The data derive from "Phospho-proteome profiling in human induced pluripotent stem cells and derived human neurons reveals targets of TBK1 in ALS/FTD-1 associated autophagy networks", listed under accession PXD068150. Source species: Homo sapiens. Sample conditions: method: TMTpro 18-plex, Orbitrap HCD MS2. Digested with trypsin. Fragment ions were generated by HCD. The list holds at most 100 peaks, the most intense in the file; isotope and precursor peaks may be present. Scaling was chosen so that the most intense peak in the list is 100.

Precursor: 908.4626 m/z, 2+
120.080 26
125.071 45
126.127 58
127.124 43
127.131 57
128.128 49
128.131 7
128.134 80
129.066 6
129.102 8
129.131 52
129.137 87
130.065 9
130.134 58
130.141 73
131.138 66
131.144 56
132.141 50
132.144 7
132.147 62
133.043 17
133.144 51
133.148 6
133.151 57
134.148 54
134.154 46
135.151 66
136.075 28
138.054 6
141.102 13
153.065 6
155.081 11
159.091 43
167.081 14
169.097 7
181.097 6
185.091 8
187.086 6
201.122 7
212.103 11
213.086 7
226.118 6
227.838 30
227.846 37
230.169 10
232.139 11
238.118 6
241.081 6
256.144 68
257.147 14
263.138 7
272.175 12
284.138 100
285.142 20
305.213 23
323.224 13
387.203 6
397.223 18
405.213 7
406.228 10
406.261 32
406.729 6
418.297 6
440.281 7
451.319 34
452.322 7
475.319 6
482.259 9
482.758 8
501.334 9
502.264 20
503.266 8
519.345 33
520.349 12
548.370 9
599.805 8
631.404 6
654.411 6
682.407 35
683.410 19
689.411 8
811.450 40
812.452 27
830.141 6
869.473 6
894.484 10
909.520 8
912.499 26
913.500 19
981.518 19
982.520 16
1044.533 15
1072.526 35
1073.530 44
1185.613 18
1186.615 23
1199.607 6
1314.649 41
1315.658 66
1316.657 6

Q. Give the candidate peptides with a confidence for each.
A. (tmtpro)-TLYETC(cam)IEPWLS (99%)

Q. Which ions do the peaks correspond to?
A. y3 at 405.213 | y4 at 502.264 | b1 at 406.261 | b2 at 519.345 | b3 at 682.407 | b4 at 811.450 | b5 at 912.499 | b6 at 1072.526 | b7 at 1185.613 | b8 at 1314.649 | y2-H2O at 201.122 | y3-H2O at 387.203 | b2-H2O at 501.334 | b5-H2O at 894.484 | a3 at 654.411 | a6 at 1044.533 | int PWL at 397.223 | imm(C(cam)) at 133.043 | imm(Y) at 136.075 | imm(W) at 159.091 | whole tag at 305.213 | reporter ion at 126.127 | reporter ion at 127.124 | reporter ion at 127.131 | reporter ion at 128.128 | reporter ion at 128.131 | reporter ion at 128.134 | reporter ion at 129.131 | reporter ion at 129.137 | reporter ion at 130.134 | reporter ion at 130.141 | reporter ion at 131.138 | reporter ion at 131.144 | reporter ion at 132.141 | reporter ion at 132.144 | reporter ion at 132.147 | reporter ion at 133.144 | reporter ion at 133.148 | reporter ion at 133.151 | reporter ion at 134.148 | reporter ion at 134.154 | reporter ion at 135.151 | y4 isotope at 503.266 | b2 isotope at 520.349 | b3 isotope at 683.410 | b4 isotope at 812.452 | b5 isotope at 913.500 | b6 isotope at 1073.530 | b7 isotope at 1186.615